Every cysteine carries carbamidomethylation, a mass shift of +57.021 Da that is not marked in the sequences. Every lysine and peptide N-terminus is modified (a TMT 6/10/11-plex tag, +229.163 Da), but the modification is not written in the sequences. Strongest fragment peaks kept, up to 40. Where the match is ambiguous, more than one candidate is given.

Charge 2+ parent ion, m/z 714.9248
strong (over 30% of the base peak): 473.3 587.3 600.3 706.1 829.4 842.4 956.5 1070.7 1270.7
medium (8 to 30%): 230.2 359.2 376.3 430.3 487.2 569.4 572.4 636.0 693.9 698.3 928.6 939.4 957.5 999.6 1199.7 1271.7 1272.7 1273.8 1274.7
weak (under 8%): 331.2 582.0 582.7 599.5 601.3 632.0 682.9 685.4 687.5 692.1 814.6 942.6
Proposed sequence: EAGILENPK
Confidence: secure, 99%
Modified residues: only the fixed ones; Chemical formula: C58[13C]8H111N13[15N]2O19; Monoisotopic mass: 1427.8390 Da; Intensity explained: 79%; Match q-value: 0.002; Measured neutral mass: 1427.835 Da; Residues whose order the peaks leave open: L5-E6
Peak annotations: y2 at 473.3 | b7 at 956.5 | b4 at 600.3 | b6 at 842.4 | prec-18^2+ at 706.1 | y5 at 829.4 | y3 at 587.3 | y8 at 1070.7 | y7 at 999.6 | b3 at 487.2 | b1 at 359.2 | y1 at 376.3 | a4 at 572.4 | b2 at 430.3 | y4-18 at 698.3 | b7 13C at 957.5 | y3-18 at 569.4 | b7-17 at 939.4 | a7 at 928.6 | y6 at 942.6 | a6 at 814.6 | a1 at 331.2 | a5 at 685.4 | b4 13C at 601.3

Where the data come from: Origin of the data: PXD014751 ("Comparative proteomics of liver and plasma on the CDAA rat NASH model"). The specimen is from Rattus norvegicus. Recorded for this sample: strain: Han Wistar (RjHan:WI); time: 12 weeks on diet; diet: CDAA and CSAA animals mixed in one TMT plex. Digestion of the proteins employed trypsin. Tandem mass spectra were obtained on Orbitrap Fusion Lumos by means of CID fragmentation. Fragment m/z values are accurate only to about 0.5.